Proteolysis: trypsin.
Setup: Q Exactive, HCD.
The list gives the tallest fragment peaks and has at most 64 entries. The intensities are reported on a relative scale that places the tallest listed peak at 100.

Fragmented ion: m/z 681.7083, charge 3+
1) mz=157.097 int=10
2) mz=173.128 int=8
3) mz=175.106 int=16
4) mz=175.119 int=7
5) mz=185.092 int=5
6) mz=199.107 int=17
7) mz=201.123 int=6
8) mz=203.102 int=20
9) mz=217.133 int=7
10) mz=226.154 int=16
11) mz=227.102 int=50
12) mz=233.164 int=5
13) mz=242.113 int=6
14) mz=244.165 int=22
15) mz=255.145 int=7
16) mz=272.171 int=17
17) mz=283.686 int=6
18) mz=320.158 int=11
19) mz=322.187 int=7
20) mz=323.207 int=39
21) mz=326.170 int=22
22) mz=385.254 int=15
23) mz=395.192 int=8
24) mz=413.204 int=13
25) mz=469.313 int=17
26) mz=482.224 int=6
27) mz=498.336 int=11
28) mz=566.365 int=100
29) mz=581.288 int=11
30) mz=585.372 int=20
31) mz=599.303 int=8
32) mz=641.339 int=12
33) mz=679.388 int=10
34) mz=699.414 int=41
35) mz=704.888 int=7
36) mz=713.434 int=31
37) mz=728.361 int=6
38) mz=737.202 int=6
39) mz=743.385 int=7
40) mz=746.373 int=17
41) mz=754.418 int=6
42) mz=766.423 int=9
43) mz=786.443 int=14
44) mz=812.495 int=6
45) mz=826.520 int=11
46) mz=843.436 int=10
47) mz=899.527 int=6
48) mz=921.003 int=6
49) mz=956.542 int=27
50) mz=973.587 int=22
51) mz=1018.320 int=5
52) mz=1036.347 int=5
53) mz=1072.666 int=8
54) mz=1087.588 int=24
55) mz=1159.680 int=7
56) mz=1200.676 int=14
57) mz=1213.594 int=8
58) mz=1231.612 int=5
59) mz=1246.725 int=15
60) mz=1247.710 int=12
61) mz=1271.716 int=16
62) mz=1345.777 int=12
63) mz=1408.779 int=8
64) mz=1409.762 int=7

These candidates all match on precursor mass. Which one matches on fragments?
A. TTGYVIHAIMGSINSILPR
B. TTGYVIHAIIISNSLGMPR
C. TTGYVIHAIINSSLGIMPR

Answer: A (TTGYVIHAIMGSINSILPR).

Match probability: 0.99
Peak identities: 175.119: y1, 272.171: y2, 385.254: y3, 498.336: y4, 585.372: y5, 699.414: y6, 812.495: y7, 899.527: y8, 956.542: y9, 1087.588: y10, 1200.676: y11, 1271.716: y12, 1408.779: y13, 704.888: y13²⁺, 921.003: y17²⁺, 203.102: b2, 843.436: b8, 1231.612: b12, 255.145: y2-NH3, 185.092: b2-H2O, 242.113: b3-H2O, 1213.594: b12-H2O, 175.106: a2, 320.158: GYV internal, 322.187: IHA internal